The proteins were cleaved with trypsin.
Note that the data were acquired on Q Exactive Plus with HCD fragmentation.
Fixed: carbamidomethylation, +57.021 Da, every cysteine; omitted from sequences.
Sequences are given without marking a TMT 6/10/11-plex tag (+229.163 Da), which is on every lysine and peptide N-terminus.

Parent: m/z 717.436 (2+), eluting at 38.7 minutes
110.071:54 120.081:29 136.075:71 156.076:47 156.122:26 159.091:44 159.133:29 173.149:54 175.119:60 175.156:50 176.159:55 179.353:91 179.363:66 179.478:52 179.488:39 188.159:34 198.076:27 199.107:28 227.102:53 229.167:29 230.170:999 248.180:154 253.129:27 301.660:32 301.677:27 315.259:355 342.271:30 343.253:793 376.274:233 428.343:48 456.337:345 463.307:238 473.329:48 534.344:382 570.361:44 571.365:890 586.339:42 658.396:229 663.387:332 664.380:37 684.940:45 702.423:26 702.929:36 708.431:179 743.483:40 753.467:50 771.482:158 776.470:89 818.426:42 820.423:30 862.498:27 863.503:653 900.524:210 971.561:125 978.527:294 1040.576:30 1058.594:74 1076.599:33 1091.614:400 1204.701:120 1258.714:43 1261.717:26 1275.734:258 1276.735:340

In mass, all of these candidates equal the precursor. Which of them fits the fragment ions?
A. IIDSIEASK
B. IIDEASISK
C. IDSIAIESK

IIDSIEASK, option A. The number of matched b and y ions is 16 for A, 10 for B and 8 for C.

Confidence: firm
Labelled peaks: 230.170 (cleaved tag); 571.365 (b3); 343.253 (b1); 863.503 (y6); 1091.614 (y8); 534.344 (y3); 315.259 (a1); 456.337 (b2); 663.387 (y4); 978.527 (y7); 463.307 (y2); 376.274 (y1); 658.396 (b4); 900.524 (b6); 708.431 (p-18^2); 771.482 (b5); 971.561 (b7); 776.470 (y5); 1058.594 (b8); 753.467 (b5-18); 428.343 (a2); 743.483 (a5); 1040.576 (b8-18)